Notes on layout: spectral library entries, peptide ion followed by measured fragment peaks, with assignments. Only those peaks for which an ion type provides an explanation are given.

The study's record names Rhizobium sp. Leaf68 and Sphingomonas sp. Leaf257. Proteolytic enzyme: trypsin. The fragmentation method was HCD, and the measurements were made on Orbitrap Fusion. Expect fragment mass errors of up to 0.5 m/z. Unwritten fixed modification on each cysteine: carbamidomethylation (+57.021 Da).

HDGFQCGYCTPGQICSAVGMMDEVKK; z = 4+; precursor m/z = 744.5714
  120.05(5) immonium F
  129.10(10) y(1)-H2O
  136.08(48) immonium Y
  253.08(4) b(2)
  275.20(4) y(2)
  293.21(11) b(5) 2+
  356.23(29) y(3)-H2O
  373.21(6) b(6) 2+
  401.66(6) b(7) 2+
  457.17(12) b(4)
  469.34(11) y(8) 2+
  483.18(5) b(8) 2+
  503.34(8) y(4)
  568.26(5) b(5)-NH3
  584.19(15) y(16) 3+
  585.27(20) b(5)
  586.20(5) b(5) isotope
  618.41(5) y(5)
  677.95(4) y(12) 2+
  749.43(6) y(6)
  802.35(44) b(7)
  803.30(14) b(7) isotope
  827.08(11) y(15) 2+
  875.65(100) y(16) 2+
  880.49(4) y(7)
  926.15(24) y(17) 2+
  937.49(23) y(8)
  938.46(11) y(8) isotope
  965.39(20) b(8)
  966.39(7) b(8) isotope
  1006.07(11) y(18) 2+
  1036.58(8) y(9)
Probability: 0.99

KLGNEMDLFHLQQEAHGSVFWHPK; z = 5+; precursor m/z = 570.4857
  110.21(31) immonium H
  120.09(85) immonium F
  129.10(71) y(1)-H2O
  159.08(30) immonium W
  226.16(36) y(2)-H2O
  244.19(100) y(2)
  381.29(18) y(3)
  413.31(13) b(4)
  450.90(13) y(7) 2+
  542.29(61) b(5)
  547.98(41) y(9) 2+
  567.30(21) y(4)
  583.54(19) y(10) 2+
  601.40(43) y(15) 3+
  679.55(41) b(18) 3+
  714.30(19) y(5) or b(12) 2+
  726.38(100) y(18) 3+
  771.35(32) b(7)-NH3
  772.36(19) b(7)-NH3 isotope
  776.03(15) y(13) 2+
  832.87(40) y(14) 2+
  957.55(28) y(8)
  958.53(13) y(8) isotope
Probability: 0.99

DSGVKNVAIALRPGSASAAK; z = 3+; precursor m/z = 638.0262
  129.06(52) y(1)-H2O
  147.08(24) y(1)
  175.15(9) a(2)
  200.14(9) y(2)-H2O
  218.18(15) y(2)
  242.08(21) b(3)-H2O
  244.12(15) b(5) 2+
  260.06(15) b(3)
  359.17(12) b(4)
  514.86(11) y(11) 2+
  570.90(31) y(18) 3+
  599.81(100) y(19) 3+
  601.18(7) b(6)
  607.06(34) y(13) 2+
  612.98(9) b(12) 2+
  632.27(83) precursor-H2O 3+
  656.29(13) y(14) 2+
  688.34(19) y(8)
  700.28(9) b(7)
  713.55(71) y(15) 2+
  777.63(62) y(16) 2+
  803.55(15) b(17)-H2O 2+
  812.62(21) b(17) 2+
  827.30(12) y(17) 2+ or y(9)-NH3
  883.59(18) b(19) 2+
  884.30(9) b(9)
Probability: 0.99